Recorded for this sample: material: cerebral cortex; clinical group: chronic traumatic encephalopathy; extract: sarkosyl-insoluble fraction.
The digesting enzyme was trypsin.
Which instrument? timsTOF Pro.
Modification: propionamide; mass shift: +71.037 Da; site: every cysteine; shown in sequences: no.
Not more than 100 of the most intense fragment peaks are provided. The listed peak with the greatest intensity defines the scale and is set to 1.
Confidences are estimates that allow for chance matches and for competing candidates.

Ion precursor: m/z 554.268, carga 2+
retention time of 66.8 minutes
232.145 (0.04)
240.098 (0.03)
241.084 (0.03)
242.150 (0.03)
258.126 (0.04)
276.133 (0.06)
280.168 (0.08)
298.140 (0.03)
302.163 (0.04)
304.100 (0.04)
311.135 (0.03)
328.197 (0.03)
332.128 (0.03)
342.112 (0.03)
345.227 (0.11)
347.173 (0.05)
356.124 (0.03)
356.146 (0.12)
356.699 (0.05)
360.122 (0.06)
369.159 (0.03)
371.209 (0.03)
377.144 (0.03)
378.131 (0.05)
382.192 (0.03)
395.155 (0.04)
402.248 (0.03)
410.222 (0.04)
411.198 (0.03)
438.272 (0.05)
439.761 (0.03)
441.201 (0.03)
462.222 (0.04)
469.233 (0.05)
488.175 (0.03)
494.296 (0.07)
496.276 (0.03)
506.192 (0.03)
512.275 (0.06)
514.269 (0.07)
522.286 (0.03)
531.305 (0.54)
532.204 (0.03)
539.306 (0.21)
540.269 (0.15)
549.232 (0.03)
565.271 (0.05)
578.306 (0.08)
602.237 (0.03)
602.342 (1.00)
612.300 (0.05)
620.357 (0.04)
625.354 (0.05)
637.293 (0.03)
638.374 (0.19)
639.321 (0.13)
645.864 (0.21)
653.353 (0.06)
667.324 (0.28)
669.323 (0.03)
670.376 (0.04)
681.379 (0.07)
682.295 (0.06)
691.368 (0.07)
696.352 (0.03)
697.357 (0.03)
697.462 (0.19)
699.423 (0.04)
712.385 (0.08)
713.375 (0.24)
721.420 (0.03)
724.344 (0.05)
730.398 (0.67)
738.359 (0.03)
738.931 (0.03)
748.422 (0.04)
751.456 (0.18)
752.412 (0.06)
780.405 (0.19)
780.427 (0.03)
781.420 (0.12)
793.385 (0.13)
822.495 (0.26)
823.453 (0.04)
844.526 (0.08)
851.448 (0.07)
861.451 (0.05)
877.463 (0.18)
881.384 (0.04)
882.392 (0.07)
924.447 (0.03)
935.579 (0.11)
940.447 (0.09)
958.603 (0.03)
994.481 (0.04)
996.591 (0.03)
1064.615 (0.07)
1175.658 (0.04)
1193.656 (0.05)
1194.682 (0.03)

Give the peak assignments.
345.227 is y3; 531.305 is y4; 602.342 is y5; 730.398 is y6; 877.463 is y7; 378.131 is b3; 506.192 is b4; 328.197 is y3-NH3; 514.269 is y4-NH3; 713.375 is y6-NH3; 360.122 is b3-H2O; 488.175 is b4-H2O; 347.173 is internal FQA; 371.209 is internal AWL

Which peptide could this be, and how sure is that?
DDFQAWLGR
How sure: 99%